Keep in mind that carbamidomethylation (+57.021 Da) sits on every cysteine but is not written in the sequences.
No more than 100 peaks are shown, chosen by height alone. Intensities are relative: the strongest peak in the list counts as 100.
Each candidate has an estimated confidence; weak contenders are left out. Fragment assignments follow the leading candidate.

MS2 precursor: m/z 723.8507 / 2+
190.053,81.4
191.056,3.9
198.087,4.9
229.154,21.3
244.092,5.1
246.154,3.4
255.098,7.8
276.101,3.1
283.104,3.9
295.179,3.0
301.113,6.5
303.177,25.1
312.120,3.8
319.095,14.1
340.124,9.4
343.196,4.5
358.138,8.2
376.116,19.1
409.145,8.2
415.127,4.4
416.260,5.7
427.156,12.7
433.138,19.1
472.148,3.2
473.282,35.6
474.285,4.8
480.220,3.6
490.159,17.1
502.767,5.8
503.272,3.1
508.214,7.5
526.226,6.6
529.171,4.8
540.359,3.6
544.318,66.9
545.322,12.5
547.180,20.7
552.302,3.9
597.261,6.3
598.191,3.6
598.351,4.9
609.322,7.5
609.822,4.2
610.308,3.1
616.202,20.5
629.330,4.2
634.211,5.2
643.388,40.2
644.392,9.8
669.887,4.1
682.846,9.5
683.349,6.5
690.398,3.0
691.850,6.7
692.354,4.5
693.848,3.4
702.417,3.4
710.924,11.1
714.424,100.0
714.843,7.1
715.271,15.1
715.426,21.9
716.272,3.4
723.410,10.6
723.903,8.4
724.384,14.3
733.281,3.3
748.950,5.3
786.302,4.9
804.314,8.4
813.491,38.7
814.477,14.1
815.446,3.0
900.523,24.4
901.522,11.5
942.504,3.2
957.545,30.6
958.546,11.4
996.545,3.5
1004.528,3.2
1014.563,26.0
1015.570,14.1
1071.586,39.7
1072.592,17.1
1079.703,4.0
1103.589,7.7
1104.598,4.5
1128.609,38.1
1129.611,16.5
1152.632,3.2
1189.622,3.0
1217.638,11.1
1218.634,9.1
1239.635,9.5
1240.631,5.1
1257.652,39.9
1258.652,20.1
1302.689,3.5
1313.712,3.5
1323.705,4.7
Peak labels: y2 +AR = 246.154 | y3 +G = 303.177 | y4 +L = 416.260 | y5 +G = 473.282 | y6 +A = 544.318 | y7 +V = 643.388 | y8 +A = 714.424 | y9 +V = 813.491 | y10 +S = 900.523 | y11 +G = 957.545 | y12 +G = 1014.563 | y13 +G = 1071.586 | y14 +G = 1128.609 | y15 +E = 1257.652 | y15(2+) = 629.330 | b1 +(+42.01)-M(+15.99) = 190.053 | b2 +E = 319.095 | b3 +G = 376.116 | b4 +G = 433.138 | b5 +G = 490.159 | b6 +G = 547.180 | b7 +S = 634.211 | b8 +V = 733.281 | b9 +A = 804.314 | y15-18 = 1239.635 | b2-64 = 255.098 | b3-64 = 312.120 | b4-18 = 415.127 | b5-18 = 472.148 | b6-18 = 529.171 | b7-18 = 616.202 | b8-18 = 715.271 | b9-18 = 786.302 | precursor-64(2+) = 691.850 | precursor-18(2+) = 714.843 | int. EGG = 244.092 | int. EGGG = 301.113 | b1 iso1 = 191.056 | y5 iso1 = 474.285 | y6 iso1 = 545.322 | y7 iso1 = 644.392 | precursor-64(2+) iso1 = 692.354 | y8 iso1 = 715.426 | b8-18 iso1 = 716.272 | y10 iso1 = 901.522 | y11 iso1 = 958.546 | y12 iso1 = 1015.570 | y13 iso1 = 1072.592 | y14 iso1 = 1129.611 | y15-18 iso1 = 1240.631 | y15 iso1 = 1258.652
Likeliest peptide: (+42.01)-M(+15.99)EGGGGSVAVAGLGAR (very high)
Modified residues: acetylation on the N-terminus and oxidation on M1 | Chemical formula: C58H99N19O22S | Theoretical neutral mass: 1445.6933 Da | Precursor error: -4.4 ppm | Intensity explained: 76% | Protein's organism: Homo sapiens | Order not shown by the fragments: A15-R16

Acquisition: Sample species: Homo sapiens. Recorded for this sample: strain: BT-474; material: cultured breast cancer cells; extract: full proteome, hydrophilic strong anion exchange fractionation; fraction: 4. Fragment ions were generated by HCD.